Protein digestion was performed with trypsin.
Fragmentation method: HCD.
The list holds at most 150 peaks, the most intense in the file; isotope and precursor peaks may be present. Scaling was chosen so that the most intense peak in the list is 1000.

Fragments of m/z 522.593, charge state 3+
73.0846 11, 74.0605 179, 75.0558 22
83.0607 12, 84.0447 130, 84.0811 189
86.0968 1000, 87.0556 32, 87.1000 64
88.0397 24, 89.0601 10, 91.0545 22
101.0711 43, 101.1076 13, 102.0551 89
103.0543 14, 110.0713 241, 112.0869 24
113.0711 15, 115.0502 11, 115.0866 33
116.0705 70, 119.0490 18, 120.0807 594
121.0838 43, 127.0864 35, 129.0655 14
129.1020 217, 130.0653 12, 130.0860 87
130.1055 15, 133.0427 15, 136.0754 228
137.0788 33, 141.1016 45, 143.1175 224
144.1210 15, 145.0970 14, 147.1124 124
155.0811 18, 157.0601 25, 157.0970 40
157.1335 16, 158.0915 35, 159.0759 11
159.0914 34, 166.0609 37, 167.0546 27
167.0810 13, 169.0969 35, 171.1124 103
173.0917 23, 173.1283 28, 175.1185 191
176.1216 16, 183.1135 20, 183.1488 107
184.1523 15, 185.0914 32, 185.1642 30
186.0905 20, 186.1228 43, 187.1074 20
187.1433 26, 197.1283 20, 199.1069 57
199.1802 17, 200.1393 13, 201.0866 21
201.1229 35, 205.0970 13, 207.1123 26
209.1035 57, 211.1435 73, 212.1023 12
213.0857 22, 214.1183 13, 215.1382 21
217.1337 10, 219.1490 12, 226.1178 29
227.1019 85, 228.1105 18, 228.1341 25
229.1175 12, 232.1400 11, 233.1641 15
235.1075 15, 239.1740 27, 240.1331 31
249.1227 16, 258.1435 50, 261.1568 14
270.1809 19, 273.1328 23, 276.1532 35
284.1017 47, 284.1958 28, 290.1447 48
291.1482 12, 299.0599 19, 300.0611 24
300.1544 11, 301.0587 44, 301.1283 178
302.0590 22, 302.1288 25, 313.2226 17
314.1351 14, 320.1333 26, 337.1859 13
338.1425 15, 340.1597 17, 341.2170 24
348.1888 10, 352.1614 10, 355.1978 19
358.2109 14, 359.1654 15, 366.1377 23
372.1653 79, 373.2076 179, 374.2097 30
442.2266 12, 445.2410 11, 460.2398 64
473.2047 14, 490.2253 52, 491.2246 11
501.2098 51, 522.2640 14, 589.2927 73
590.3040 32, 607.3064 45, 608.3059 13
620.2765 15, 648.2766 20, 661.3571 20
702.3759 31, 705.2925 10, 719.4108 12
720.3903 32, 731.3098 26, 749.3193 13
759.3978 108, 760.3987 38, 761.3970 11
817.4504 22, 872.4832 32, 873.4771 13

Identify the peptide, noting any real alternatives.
{"YHAEFTPLFSPEK": "very high"}

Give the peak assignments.
mz,ion
74.0605,y1^2
84.0447,E-18 immonium
84.0811,K-17 immonium
86.0968,L/I immonium
87.1000,L/I immonium isotope
101.1076,K immonium
102.0551,E immonium
110.0713,H immonium
120.0807,F immonium
121.0838,F immonium isotope
129.1020,y1-18
130.0653,y2-17^2
130.0860,y1-17
130.1055,y1-18 isotope
136.0754,Y immonium
137.0788,Y immonium isotope
147.1124,y1
157.0970,internal-SP-28
167.0810,internal-SP-18
173.0917,internal-AE-28
183.1488,internal-PL-28
184.1523,internal-PL-28 isotope
185.0914,internal-SP
187.1074,y3^2
199.1069,internal-TP
201.0866,internal-AE
207.1123,internal-FS-28
209.1035,internal-HA
211.1435,internal-PL
227.1019,internal-PE
233.1641,internal-LF-28
235.1075,internal-FS
249.1227,internal-FT
258.1435,y2-18
261.1568,internal-LF
273.1328,a2
276.1532,y2
301.1283,b2
302.1288,b2 isotope
314.1351,internal-SPE
320.1333,internal-HAE-18
338.1425,internal-HAE
348.1888,internal-LFS
355.1978,y3-18
358.2109,internal-PLF
372.1653,b3
373.2076,y3
374.2097,y3 isotope
442.2266,y4-18
445.2410,internal-PLFS
460.2398,y4
501.2098,b4
589.2927,y5-18
607.3064,y5
608.3059,y5 isotope
648.2766,b5
702.3759,y6-18
720.3903,y6
731.3098,b6-18
749.3193,b6
817.4504,y7
Likely co-fragmented peptide: GIIGLVAEDR [z=2] - b2 171.1124, y1 175.1185, b3 284.1958, y2 290.1447, b4 341.2170, y4 490.2253, y7 759.3978, y8 872.4832